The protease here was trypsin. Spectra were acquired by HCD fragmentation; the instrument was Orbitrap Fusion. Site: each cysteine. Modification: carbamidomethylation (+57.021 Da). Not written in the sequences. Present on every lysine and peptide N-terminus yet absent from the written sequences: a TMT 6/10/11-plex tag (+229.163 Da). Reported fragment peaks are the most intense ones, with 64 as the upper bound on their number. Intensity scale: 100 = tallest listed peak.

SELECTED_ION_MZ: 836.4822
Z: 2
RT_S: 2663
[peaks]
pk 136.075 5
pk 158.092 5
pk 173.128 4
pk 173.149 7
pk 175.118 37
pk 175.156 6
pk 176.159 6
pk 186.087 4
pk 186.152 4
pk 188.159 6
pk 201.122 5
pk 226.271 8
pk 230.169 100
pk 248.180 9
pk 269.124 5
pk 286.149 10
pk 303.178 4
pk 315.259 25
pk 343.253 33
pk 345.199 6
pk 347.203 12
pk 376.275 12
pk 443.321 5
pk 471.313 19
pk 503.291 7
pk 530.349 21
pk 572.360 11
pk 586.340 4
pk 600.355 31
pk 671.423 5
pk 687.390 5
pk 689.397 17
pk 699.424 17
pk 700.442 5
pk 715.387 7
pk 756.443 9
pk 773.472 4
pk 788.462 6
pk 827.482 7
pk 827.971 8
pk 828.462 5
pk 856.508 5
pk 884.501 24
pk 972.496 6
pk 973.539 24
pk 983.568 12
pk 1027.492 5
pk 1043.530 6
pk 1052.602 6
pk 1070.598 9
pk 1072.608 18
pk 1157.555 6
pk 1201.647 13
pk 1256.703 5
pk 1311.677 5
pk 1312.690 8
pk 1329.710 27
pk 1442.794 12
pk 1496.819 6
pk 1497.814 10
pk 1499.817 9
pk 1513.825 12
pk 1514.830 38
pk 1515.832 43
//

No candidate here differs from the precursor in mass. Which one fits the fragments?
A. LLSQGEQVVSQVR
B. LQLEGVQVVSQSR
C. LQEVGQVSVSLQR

Option C: LQEVGQVSVSLQR. Counting the matched b and y ions gives 4 for A, 5 for B and 19 for C.

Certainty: 99%
Identified fragments: 158.092 -> y1-NH3+ | 173.128 -> int SL-CO | 175.118 -> y1+ | 186.087 -> int GQ | 201.122 -> int SL | 230.169 -> intact tag | 286.149 -> y2-NH3+ | 303.178 -> y2+ | 315.259 -> a1+ | 343.253 -> b1+ | 345.199 -> y6++ | 443.321 -> a2+ | 471.313 -> b2+ | 503.291 -> y4+ | 572.360 -> a3+ | 600.355 -> b3+ | 671.423 -> a4+ | 689.397 -> y6+ | 699.424 -> b4+ | 756.443 -> b5+ | 788.462 -> y7+ | 827.482 -> parent-H2O++ | 827.971 -> parent-NH3++ | 856.508 -> a6+ | 884.501 -> b6+ | 973.539 -> y9+ | 983.568 -> b7+ | 1052.602 -> b8-H2O+ | 1070.598 -> b8+ | 1072.608 -> y10+ | 1201.647 -> y11+ | 1256.703 -> b10+ | 1312.690 -> y12-NH3+ | 1329.710 -> y12+